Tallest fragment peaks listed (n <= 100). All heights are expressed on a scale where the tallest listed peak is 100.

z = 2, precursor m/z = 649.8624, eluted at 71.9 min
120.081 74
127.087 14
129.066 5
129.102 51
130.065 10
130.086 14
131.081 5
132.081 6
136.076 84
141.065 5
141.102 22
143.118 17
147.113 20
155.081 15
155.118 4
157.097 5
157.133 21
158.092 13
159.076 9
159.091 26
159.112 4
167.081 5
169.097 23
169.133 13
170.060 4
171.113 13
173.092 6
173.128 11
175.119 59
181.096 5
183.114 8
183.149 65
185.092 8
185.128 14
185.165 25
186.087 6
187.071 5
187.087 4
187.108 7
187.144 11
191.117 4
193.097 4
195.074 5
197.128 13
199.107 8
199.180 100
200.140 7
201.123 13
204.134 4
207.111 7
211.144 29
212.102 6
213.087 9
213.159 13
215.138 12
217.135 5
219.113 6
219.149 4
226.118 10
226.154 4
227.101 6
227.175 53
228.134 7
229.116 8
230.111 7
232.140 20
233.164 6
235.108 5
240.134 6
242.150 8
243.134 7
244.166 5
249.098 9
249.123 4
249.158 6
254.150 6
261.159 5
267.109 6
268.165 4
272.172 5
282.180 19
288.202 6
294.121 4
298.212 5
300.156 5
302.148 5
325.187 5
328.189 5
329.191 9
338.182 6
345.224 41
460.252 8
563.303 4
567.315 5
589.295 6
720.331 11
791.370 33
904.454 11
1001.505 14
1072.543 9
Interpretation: LIAPIAMEDGLR
Conf.: confident
Modified residues: none | Precursor error: +3.0 ppm | Explained intensity: 28% | Cleavages seen: 10 of 11 | Neutral mass: 1297.710 Da
Ion assignments:
175.119 → y1
288.202 → y2
345.224 → y3
460.252 → y4
589.295 → y5
720.331 → y6
791.370 → y7
904.454 → y8
1001.505 → y9
1072.543 → y10
227.175 → b2
298.212 → b3
158.092 → y1-NH3
199.180 → a2
282.180 → internal IAP

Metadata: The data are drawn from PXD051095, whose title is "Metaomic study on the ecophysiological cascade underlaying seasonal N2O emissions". Conditions of this sample: organism: wastewater treatment plant microbial community; extract: total protein, tryptic peptides. Digested with trypsin. Peptides were fragmented with HCD and the spectra were recorded on Q Exactive Plus.